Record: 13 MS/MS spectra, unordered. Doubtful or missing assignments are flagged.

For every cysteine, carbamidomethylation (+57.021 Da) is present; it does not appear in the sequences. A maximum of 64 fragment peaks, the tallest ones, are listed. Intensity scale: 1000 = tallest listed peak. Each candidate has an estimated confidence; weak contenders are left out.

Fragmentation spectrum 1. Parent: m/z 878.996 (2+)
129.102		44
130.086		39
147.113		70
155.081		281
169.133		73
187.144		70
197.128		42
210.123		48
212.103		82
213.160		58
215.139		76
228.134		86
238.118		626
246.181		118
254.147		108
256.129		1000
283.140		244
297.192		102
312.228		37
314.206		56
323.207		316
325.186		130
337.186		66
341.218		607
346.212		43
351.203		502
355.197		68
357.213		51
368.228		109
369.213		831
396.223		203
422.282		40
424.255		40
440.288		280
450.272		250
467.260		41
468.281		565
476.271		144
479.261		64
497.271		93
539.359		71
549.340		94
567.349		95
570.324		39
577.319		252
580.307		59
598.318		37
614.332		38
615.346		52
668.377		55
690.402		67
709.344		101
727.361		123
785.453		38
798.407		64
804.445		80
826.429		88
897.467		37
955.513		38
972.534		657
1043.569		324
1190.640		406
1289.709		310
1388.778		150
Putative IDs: not identified

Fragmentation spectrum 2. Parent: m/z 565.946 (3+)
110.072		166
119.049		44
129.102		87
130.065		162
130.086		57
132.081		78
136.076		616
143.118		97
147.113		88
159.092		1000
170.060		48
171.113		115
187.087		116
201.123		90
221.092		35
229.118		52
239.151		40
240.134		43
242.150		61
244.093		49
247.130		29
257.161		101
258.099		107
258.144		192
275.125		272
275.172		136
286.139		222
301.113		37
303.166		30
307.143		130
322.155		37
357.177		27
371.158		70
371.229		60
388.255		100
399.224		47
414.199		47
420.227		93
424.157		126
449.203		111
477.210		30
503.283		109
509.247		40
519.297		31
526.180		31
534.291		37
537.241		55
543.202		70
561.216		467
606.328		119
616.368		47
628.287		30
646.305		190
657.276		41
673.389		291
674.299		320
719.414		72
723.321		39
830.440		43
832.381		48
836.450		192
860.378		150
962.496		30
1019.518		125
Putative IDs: {"HHNGDIWYGIDIQK": 0.99}
Theoretical neutral mass: 1694.8165 Da | Intensity explained: 77%
Fragment matches: {"110.072": "H immonium", "129.102": "y1-H2O", "130.086": "y1-NH3", "136.076": "Y immonium", "143.118": "int(GI-CO)", "147.113": "y1", "159.092": "W immonium", "171.113": "int(GI)", "201.123": "int(DI-CO)", "221.092": "int(YG)", "229.118": "int(DI)", "242.150": "int(IQ)", "247.130": "a2", "257.161": "y2-H2O", "258.144": "y2-NH3", "275.125": "b2", "275.172": "y2", "286.139": "int(GDI)", "357.177": "int(DIQ)", "371.158": "b3-H2O", "371.229": "y3-NH3", "388.255": "y3", "399.224": "int(GIDI)", "424.157": "int(HNGD)", "449.203": "int(YGID)", "503.283": "y4", "543.202": "b5-H2O", "561.216": "b5", "616.368": "y5", "646.305": "a6", "657.276": "b6-NH3", "673.389": "y6", "674.299": "b6", "832.381": "a7", "836.450": "y7", "860.378": "b7"}

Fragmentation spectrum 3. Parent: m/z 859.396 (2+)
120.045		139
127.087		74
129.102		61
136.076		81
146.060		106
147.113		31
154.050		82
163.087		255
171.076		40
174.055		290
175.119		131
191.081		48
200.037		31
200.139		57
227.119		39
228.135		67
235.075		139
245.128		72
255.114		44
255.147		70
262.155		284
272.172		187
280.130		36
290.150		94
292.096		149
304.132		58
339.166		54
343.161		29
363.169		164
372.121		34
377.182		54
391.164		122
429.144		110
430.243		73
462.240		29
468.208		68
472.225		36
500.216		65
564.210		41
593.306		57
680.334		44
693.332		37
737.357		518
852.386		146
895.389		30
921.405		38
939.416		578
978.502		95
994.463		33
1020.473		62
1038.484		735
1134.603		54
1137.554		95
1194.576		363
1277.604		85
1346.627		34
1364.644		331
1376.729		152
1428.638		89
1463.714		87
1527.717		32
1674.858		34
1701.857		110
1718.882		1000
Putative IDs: unassigned

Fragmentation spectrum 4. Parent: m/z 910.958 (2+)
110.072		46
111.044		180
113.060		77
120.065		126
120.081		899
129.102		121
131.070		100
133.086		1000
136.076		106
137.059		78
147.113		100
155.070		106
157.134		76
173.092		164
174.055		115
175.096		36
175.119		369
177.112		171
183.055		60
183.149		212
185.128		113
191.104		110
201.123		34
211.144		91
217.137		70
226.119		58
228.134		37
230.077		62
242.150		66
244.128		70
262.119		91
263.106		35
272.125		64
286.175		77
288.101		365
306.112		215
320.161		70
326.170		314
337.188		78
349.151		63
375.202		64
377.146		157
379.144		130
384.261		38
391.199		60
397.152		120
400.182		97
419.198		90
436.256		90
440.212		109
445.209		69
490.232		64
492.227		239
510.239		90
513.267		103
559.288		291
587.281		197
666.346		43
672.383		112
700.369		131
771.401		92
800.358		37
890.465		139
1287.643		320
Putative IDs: {"ASM[+15.9949]INGVELPIDGGFLAT": 0.80, "something unlisted": 0.20}
Fragment matches: {"120.065": "y1", "120.081": "F immonium", "173.092": "y2-H2O", "191.104": "y2", "230.077": "int(DGG)", "262.119": "int(GGF)", "286.175": "y3-H2O", "288.101": "b3-H2O", "306.112": "b3", "326.170": "int(PID)", "375.202": "int(GGFL)", "377.146": "int(DGGF)", "400.182": "int(NGVE)", "419.198": "b4", "440.212": "int(PIDGG)", "587.281": "int(PIDGGF)", "800.358": "b8-H2O", "890.465": "y9"}

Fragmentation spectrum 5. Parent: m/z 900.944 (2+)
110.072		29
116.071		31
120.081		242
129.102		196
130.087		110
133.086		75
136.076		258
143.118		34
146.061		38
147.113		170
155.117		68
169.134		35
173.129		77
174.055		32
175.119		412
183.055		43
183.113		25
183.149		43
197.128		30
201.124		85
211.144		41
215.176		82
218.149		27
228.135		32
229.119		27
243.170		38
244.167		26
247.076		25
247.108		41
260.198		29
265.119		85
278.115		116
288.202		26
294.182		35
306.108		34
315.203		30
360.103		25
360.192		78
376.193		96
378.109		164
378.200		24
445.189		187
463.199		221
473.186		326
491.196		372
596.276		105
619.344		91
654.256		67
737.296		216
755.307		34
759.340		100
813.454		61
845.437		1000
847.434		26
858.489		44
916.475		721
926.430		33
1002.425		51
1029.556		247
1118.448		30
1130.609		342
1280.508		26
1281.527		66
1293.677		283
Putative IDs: none found

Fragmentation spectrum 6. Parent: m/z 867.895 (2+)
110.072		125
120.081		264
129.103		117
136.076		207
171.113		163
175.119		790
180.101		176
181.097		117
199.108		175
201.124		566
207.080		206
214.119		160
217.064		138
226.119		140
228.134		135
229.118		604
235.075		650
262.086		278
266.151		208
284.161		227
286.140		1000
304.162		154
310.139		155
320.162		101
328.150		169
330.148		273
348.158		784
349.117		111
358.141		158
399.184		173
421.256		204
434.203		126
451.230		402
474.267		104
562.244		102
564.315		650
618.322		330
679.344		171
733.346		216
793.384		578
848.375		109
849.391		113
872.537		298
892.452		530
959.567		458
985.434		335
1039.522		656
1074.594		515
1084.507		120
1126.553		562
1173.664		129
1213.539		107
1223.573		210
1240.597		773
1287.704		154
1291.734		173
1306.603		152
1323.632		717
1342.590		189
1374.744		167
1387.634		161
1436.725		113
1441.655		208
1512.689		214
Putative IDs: no peptide assigned

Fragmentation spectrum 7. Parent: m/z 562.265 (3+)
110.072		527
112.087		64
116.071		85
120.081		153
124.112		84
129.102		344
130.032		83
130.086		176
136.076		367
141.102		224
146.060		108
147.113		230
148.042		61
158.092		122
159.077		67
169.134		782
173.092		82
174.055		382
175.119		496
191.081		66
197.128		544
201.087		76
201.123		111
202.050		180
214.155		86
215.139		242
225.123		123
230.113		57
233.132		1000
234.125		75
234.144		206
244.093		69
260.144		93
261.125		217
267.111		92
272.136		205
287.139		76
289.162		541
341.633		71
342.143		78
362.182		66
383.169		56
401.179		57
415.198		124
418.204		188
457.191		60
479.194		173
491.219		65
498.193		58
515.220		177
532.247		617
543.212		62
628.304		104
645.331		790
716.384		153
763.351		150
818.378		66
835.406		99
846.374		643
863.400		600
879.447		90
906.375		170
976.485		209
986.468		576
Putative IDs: {"EIHEYHDIADLDSK": 0.60, "something unlisted": 0.40}
Fragment matches: {"110.072": "H immonium", "129.102": "y1-H2O", "130.086": "y1-NH3", "136.076": "Y immonium", "147.113": "y1", "215.139": "a2", "225.123": "b2-H2O", "234.144": "y2", "362.182": "b3-H2O", "491.219": "b4-H2O", "906.375": "b7-H2O"}

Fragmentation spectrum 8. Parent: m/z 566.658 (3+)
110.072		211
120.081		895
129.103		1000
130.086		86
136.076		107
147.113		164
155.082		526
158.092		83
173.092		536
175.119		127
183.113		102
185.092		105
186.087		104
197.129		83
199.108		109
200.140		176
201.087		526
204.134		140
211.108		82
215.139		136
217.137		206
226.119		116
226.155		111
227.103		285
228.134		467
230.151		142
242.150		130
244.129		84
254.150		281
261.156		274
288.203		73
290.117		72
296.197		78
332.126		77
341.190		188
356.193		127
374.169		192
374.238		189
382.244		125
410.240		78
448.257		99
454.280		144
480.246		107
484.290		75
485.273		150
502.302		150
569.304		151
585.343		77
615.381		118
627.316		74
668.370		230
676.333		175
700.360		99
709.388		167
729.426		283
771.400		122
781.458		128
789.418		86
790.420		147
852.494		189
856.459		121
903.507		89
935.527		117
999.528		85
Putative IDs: {"LQNLQAITVQSQNLK": 0.85, "something unlisted": 0.15}
Theoretical neutral mass: 1696.9472 Da | Intensity explained: 21%
Fragment matches: {"129.103": "y1-H2O", "130.086": "y1-NH3", "147.113": "y1", "242.150": "b2", "356.193": "b3", "374.238": "y3", "484.290": "y4-H2O", "485.273": "y4-NH3", "502.302": "y4", "668.370": "b6", "700.360": "y6-NH3", "781.458": "b7"}

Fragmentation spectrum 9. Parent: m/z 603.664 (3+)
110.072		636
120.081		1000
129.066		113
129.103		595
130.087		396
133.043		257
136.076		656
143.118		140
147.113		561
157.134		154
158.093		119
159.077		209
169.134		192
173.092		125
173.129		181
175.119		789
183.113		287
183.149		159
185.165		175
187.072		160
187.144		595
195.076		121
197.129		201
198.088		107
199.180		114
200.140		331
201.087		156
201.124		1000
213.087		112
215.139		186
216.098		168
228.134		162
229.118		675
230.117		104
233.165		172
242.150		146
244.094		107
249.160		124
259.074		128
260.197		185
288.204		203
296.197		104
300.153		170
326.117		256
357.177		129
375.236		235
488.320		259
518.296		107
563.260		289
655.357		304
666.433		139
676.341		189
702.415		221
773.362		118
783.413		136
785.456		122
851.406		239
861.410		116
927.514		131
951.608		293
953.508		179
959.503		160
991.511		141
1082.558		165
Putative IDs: {"IDAETGDGVTALHVAVIK": 0.85, "something unlisted": 0.15}
Theoretical neutral mass: 1807.9680 Da | Intensity explained: 29%
Fragment matches: {"110.072": "H immonium", "129.103": "y1-H2O", "130.087": "y1-NH3", "147.113": "y1", "201.124": "a2", "229.118": "b2", "260.197": "y2", "300.153": "b3", "666.433": "y6", "951.608": "y9"}

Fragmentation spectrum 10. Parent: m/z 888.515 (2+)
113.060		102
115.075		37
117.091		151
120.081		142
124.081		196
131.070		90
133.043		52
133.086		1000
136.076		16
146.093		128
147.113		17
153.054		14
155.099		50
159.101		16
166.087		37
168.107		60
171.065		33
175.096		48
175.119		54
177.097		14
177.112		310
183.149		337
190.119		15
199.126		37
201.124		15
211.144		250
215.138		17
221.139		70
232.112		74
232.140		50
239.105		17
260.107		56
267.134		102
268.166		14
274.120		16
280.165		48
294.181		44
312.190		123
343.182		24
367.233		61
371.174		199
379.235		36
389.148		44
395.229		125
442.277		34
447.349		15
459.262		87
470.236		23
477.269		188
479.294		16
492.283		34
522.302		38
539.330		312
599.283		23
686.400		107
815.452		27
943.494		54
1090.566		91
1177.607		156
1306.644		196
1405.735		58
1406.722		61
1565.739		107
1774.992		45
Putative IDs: not identified

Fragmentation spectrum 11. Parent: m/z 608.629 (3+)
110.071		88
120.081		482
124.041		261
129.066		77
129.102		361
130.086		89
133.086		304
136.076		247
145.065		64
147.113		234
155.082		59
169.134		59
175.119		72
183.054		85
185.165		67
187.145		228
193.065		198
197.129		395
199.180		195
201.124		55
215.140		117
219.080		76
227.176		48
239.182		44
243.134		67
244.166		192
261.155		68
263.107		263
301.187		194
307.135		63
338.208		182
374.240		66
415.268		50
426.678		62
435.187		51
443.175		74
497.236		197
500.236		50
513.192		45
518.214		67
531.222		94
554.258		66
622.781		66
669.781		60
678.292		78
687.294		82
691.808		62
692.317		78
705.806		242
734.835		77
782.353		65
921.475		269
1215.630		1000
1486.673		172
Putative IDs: unassigned

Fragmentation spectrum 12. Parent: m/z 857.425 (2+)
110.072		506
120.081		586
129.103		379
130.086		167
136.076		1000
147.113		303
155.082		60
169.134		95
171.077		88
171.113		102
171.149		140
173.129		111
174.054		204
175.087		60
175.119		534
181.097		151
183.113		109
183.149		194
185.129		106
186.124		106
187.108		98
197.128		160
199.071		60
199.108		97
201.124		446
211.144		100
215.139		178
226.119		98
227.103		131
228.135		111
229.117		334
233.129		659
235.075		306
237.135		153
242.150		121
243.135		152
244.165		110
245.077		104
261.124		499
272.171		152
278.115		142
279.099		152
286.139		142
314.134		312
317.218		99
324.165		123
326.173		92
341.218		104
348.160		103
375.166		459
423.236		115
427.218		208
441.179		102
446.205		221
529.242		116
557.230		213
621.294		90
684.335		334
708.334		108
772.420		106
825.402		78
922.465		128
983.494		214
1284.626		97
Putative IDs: unassigned

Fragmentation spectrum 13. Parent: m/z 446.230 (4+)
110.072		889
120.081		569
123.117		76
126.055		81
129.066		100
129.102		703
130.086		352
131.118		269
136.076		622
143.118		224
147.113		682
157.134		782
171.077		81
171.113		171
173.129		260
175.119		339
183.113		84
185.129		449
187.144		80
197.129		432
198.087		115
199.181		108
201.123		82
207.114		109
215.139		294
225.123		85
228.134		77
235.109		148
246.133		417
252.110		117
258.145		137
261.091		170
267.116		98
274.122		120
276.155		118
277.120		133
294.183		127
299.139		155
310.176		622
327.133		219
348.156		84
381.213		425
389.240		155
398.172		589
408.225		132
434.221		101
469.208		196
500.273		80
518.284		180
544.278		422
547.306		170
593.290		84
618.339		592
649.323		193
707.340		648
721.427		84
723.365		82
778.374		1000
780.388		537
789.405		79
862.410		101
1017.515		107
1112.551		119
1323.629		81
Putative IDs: {"QSILNNHIDTTHNFK": 0.85, "something unlisted": 0.15}
Theoretical neutral mass: 1780.8856 Da | Intensity explained: 23%
Fragment matches: {"110.072": "H immonium", "120.081": "F immonium", "129.102": "y1-H2O", "130.086": "y1-NH3", "147.113": "y1", "198.087": "b2-H2O", "294.183": "y2", "408.225": "y3", "789.405": "b7-H2O", "862.410": "y7", "1017.515": "b9-H2O", "1112.551": "y9"}

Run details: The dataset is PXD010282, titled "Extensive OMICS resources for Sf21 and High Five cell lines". The study's record names Spodoptera frugiperda and Trichoplusia ni. Cleavage enzyme: trypsin. Processing: isotope clusters collapsed and converted to charge 1; other peaks left as measured.